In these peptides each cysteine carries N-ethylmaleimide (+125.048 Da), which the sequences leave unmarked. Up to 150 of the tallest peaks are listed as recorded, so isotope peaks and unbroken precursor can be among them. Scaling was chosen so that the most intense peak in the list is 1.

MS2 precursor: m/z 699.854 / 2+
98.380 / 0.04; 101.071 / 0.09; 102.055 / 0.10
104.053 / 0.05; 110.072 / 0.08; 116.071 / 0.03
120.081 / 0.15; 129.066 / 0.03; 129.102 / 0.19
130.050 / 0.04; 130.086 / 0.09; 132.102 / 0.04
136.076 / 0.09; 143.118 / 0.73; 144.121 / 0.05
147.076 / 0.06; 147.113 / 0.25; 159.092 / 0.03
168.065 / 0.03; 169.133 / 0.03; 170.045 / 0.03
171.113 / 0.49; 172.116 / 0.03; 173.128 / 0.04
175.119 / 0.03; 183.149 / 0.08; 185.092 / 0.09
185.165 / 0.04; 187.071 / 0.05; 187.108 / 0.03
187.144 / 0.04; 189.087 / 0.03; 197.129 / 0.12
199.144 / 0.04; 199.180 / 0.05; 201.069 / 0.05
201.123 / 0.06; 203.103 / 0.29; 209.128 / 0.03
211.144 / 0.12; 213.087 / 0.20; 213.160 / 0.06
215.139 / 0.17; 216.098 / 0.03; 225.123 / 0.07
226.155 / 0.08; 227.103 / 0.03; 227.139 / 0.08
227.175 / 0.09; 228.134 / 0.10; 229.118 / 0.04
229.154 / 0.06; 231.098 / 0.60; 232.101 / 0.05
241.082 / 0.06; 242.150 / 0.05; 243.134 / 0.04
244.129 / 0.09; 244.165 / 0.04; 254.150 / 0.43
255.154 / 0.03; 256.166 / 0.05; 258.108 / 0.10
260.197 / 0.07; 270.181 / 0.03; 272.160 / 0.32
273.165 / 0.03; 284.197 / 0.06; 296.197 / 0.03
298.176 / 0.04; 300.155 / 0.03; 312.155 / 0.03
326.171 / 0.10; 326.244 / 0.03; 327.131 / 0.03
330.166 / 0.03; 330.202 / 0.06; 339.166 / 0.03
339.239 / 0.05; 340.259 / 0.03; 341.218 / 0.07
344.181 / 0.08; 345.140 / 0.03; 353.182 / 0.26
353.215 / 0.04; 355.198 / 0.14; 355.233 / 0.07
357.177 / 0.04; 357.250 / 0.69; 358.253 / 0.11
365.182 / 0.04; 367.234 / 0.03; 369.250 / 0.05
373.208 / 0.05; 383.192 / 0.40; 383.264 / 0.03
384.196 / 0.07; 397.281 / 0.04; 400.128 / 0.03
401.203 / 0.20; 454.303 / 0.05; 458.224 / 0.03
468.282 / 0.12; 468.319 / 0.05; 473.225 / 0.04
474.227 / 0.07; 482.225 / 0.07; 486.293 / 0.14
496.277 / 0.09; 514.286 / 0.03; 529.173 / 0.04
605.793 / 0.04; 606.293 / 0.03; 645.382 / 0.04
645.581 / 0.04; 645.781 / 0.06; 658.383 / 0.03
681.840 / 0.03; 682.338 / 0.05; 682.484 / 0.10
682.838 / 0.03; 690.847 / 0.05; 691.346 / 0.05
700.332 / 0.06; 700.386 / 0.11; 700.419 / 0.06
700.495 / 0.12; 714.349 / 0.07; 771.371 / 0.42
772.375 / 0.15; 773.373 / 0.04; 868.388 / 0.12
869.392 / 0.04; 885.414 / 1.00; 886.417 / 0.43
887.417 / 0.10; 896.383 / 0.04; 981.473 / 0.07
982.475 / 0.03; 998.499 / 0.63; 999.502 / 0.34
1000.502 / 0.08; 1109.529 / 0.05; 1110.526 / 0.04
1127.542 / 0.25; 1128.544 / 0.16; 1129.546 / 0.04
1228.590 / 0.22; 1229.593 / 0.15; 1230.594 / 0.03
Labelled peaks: 102.055 Imm-E, 129.102 y1-H2O, 130.086 y1-NH3, 143.118 a2, 144.121 a2 isotope, 147.113 y1, 171.113 b2, 172.116 b2 isotope, 183.149 internal PL-CO, 187.144 internal LT-CO, 197.129 internal LT-H2O, 203.103 internal TE-CO, 211.144 internal PL, 213.087 internal TE-H2O, 215.139 internal LT, 225.123 internal EI-H2O, 227.103 internal EP, 228.134 internal IN, 231.098 internal TE, 232.101 internal TE isotope, 243.134 internal EI, 244.165 a3, 254.150 b3-H2O, 255.154 b3-H2O isotope, 260.197 y2, 272.160 b3, 273.165 b3 isotope, 326.171 internal LTE-H2O, 339.166 internal EIN-H2O, 339.239 y3-H2O, 344.181 internal LTE, 357.177 internal EIN, 357.250 y3, 358.253 y3 isotope, 373.208 a4, 383.192 b4-H2O, 384.196 b4-H2O isotope, 400.128 internal NGC, 401.203 b4, 458.224 internal TEIN, 468.282 y4-H2O, 486.293 y4, 496.277 b5-H2O, 514.286 b5, 529.173 internal NGCE, 605.793 y10-H2O 2+, 606.293 y10-H2O 2+ isotope, 690.847 precursor-H2O 2+, 691.346 precursor-H2O 2+ isotope, 714.349 y5, 771.371 y6, 772.375 y6 isotope, 773.373 y6 2nd isotope, 868.388 y7-NH3, 869.392 y7-NH3 isotope, 885.414 y7, 886.417 y7 isotope, 887.417 y7 2nd isotope, 896.383 b8-NH3, 981.473 y8-NH3, 982.475 y8-NH3 isotope, 998.499 y8, 999.502 y8 isotope, 1000.502 y8 2nd isotope, 1109.529 y9-H2O, 1110.526 y9-H2O isotope, 1127.542 y9, 1128.544 y9 isotope, 1129.546 y9 2nd isotope, 1228.590 y10, 1229.593 y10 isotope, 1230.594 y10 2nd isotope
Shortlist:
1) GLTEINGCEPLK: 99%
Formula: C60H99N15O21S; Calculated monoisotopic mass: 1397.6861 Da; Cleavages seen: 10 of 11; Source protein: E1 ubiquitin-activating enzyme (uba-1, Q27481); Protein positions: 307-318; Taxon: Caenorhabditis elegans; Neutral mass: 1397.693 Da

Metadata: The sample derives from Caenorhabditis elegans. Study of how proteasome loss changes ubiquitinated peptides in young adult Caenorhabditis elegans. Day-5 adult worms were fed control vector RNAi or rpn-6 RNAi, and diGly-modified peptides were enriched and quantified label-free. Experimental condition: material: whole worms; genotype: wild type; time: day 5 of adulthood; extract: diGly (K-ε-GG) peptide enrichment; treatment: vector RNAi (control). Proteins were digested with trypsin. Acquisition details: instrument Q Exactive HF, fragmentation HCD.